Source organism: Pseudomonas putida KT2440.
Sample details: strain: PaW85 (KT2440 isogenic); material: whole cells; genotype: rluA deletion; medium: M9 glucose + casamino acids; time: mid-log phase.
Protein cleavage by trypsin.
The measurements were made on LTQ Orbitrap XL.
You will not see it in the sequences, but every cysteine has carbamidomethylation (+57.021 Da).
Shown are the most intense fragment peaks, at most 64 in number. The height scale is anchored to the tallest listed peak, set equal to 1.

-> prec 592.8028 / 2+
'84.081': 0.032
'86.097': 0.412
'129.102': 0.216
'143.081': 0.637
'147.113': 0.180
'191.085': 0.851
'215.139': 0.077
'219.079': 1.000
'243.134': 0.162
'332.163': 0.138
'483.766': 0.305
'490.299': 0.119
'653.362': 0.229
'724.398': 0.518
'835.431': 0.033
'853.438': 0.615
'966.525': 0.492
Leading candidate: SMLEAYSQKK, 0.99
Precursor error: +0.3 ppm
Intensity explained: 89%
Cleavages seen: 6 of 9
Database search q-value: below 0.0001
Assigned peaks:
'84.081': 0.032 (imm(K-NH3))
'86.097': 0.412 (imm(L/I))
'129.102': 0.216 (y1-H2O)
'143.081': 0.637 (?)
'147.113': 0.180 (y1)
'191.085': 0.851 (a2)
'215.139': 0.077 (int(LE-CO))
'219.079': 1.000 (b2)
'243.134': 0.162 (int(LE))
'332.163': 0.138 (b3)
'483.766': 0.305 (y8++)
'490.299': 0.119 (y4)
'653.362': 0.229 (y5)
'724.398': 0.518 (y6)
'835.431': 0.033 (y7-H2O)
'853.438': 0.615 (y7)
'966.525': 0.492 (y8)